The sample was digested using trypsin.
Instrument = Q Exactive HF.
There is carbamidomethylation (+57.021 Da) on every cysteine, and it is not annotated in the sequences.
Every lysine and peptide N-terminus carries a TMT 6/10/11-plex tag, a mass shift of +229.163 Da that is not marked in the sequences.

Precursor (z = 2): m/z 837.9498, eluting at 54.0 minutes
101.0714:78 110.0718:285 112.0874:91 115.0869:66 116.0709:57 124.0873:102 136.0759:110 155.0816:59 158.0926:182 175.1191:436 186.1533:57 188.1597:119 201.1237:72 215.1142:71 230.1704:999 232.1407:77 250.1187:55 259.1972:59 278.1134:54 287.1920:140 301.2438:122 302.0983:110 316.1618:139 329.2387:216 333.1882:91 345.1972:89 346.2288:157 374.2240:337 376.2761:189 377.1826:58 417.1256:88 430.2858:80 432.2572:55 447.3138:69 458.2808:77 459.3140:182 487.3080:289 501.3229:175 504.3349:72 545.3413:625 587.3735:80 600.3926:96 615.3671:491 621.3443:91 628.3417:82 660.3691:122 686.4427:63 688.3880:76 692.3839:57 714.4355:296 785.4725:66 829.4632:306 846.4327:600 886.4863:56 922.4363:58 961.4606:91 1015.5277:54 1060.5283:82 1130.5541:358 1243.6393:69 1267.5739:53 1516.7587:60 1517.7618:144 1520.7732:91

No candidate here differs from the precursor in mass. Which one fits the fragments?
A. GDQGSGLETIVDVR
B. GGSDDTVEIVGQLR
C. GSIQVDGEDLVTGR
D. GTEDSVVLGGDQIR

Option C. Matched b and y fragment ions: 2 for A, 2 for B, 19 for C and 2 for D.

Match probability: 0.99
Labelled peaks: 230.1704 whole tag | 545.3413 y5 | 846.4327 y8 | 615.3671 b4 | 175.1191 y1 | 1130.5541 b9 | 374.2240 b2 | 829.4632 b6 | 714.4355 b5 | 487.3080 b3 | 158.0926 y1-NH3 | 459.3140 a3 | 346.2288 a2 | 287.1920 b1 | 316.1618 y3-NH3 | 660.3691 y6 | 302.0983 DGE internal | 112.0874 R-NH3 immonium | 961.4606 y9 | 333.1882 y3 | 417.1256 DGED internal | 1060.5283 y10 | 587.3735 a4 | 101.0714 Q immonium | 232.1407 y2 | 201.1237 SI internal | 215.1142 y2-NH3 | 1243.6393 b10 | 686.4427 a5 | 259.1972 a1 | 886.4863 b7 | 432.2572 y4 | 1015.5277 b8